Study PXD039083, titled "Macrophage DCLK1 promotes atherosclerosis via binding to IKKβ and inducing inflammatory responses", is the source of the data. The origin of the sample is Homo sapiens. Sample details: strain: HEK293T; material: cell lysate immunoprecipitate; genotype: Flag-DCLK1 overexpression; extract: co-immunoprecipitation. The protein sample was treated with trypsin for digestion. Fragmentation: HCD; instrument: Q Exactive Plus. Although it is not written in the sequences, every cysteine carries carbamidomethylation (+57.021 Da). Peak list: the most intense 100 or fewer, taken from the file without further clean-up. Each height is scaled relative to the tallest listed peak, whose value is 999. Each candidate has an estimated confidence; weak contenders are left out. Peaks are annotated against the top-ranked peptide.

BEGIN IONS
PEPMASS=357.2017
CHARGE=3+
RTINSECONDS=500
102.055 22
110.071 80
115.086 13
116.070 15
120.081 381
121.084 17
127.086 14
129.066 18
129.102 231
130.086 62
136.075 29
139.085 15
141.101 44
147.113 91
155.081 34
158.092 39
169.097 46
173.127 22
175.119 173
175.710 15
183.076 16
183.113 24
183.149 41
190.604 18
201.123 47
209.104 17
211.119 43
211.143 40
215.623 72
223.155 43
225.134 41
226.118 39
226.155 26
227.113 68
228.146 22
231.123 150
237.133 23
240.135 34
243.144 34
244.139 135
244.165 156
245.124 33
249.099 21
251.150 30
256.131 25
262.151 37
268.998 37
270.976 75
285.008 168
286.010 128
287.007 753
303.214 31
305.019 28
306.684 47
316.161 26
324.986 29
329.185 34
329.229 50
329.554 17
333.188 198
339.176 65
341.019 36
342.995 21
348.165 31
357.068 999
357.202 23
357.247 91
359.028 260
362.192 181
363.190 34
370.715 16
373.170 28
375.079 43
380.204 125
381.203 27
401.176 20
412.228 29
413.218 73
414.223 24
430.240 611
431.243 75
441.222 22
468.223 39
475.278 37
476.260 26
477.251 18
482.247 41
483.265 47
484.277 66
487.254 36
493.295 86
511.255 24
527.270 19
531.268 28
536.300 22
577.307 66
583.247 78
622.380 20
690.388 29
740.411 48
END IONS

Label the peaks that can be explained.
ion	m/z
y1+ +R	175.119
y2+ +S	262.151
y3+ +A	333.188
y4+ +P	430.240
y4++	215.623
y5+ +F	577.307
y6+ +I	690.388
b2+ +NK	243.144
b3+ +H	380.204
b3++	190.604
y1-NH3+	158.092
y2-H2O+	244.139
y2-NH3+	245.124
y3-NH3+	316.161
y4-H2O+	412.228
y4-NH3+	413.218
b2-H2O+	225.134
b2-NH3+	226.118
b3-H2O+	362.192
b4-H2O+	475.278
b4-NH3+	476.260
precursor+++	357.202
internal-PA-CO	141.101
internal-PA	169.097
internal-HI-CO	223.155
internal-HI	251.150
internal-PAS	256.131
Imm-H	110.071
Imm-F	120.081
Imm-F M+1	121.084
y4-NH3+ M+1	414.223
y4+ M+1	431.243

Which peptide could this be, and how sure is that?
{"NKHIFPASR": "99%"}

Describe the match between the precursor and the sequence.
The calculated m/z equals 357.2016; accordingly, the error equals +0.4 ppm.